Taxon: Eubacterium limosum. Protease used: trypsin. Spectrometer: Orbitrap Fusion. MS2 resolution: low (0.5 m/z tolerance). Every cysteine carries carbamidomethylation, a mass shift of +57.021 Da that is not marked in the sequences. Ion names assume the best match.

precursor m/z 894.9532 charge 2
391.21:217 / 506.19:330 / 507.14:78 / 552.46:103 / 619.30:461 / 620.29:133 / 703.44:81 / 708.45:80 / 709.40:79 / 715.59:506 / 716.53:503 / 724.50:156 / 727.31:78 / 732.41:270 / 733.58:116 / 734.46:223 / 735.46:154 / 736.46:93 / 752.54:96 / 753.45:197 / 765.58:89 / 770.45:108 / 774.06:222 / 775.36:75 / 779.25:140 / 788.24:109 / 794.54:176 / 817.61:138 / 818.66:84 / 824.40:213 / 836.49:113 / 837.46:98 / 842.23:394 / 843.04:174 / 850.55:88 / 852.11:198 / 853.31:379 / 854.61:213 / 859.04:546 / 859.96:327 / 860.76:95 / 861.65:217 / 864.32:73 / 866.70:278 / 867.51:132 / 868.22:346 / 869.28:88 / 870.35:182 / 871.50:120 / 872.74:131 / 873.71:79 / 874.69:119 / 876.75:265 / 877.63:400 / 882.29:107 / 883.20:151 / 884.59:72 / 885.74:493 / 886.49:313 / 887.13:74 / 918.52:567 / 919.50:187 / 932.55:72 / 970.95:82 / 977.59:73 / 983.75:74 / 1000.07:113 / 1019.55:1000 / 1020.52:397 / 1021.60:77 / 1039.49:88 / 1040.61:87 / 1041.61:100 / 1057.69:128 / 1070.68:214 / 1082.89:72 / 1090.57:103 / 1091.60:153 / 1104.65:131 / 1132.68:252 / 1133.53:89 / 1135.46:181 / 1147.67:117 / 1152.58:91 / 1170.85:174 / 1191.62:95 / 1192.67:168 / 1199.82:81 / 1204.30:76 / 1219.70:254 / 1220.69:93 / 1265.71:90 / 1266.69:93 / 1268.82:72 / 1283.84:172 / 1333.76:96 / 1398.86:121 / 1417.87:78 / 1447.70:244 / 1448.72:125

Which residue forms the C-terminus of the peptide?
That is arginine (R).

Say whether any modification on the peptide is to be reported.
None to report.

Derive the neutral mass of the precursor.
1787.892 Da, calculated as (m/z − 1.00728) × 2.

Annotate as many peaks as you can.
y3: 391.21
y4: 506.19
y5: 619.30
y6: 732.41
y8: 918.52
y9: 1019.55
y10: 1132.68
y11: 1219.70
y12: 1333.76
y13: 1447.70
y13 2+: 724.50
y14 2+: 774.06
b7: 770.45
b10: 1057.69
b12: 1283.84
b13: 1398.86
b7-NH3: 753.45
b10-H2O: 1039.49
b11-H2O: 1152.58
b12-H2O: 1265.71
b12-NH3: 1266.69
precursor-H2O 2+: 885.74
y4 13C: 507.14
y5 13C: 620.29
y6 13C: 733.58
y8 13C: 919.50
y9 13C: 1020.52
y10 13C: 1133.53
y11 13C: 1220.69
y13 13C: 1448.72

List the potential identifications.
ELVNNSITGEILDSER
Probability correct: 99%
Lower-ranked matches: n/a